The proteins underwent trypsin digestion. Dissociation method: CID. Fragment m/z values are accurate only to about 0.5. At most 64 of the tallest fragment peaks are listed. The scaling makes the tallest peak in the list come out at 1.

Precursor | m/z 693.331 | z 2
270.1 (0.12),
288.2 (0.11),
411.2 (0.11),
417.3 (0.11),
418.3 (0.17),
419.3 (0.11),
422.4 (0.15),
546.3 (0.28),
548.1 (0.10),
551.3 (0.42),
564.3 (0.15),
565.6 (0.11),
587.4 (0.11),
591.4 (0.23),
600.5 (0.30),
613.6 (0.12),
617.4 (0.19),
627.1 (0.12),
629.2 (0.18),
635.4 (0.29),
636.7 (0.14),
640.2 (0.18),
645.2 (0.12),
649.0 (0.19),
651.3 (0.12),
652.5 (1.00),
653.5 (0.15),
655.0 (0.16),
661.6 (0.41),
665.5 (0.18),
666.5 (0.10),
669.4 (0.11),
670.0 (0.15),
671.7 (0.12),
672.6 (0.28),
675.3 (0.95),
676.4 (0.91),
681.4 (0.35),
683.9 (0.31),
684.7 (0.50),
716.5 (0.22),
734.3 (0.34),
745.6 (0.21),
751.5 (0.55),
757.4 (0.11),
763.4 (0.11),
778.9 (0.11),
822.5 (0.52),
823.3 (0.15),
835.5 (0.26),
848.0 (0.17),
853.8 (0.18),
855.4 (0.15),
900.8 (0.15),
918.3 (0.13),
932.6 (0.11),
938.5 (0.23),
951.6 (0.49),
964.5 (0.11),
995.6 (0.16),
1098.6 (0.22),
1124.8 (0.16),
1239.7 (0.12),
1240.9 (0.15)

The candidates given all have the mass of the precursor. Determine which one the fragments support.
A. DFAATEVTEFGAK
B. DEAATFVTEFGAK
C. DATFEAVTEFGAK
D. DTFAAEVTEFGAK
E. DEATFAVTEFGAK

Choice C, DATFEAVTEFGAK.

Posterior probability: 99%
Fragment matches: 422.4 -> y4 | 551.3 -> y5 | 652.5 -> y6 | 751.5 -> y7 | 822.5 -> y8 | 951.6 -> y9 | 1098.6 -> y10 | 600.5 -> y11²⁺ | 288.2 -> b3 | 564.3 -> b5 | 635.4 -> b6 | 835.5 -> b8 | 964.5 -> b9 | 1239.7 -> b12 | 417.3 -> b4-H2O | 546.3 -> b5-H2O | 617.4 -> b6-H2O | 716.5 -> b7-H2O | 684.7 -> precursor-H2O²⁺ | 653.5 -> y6 isotope | 823.3 -> y8 isotope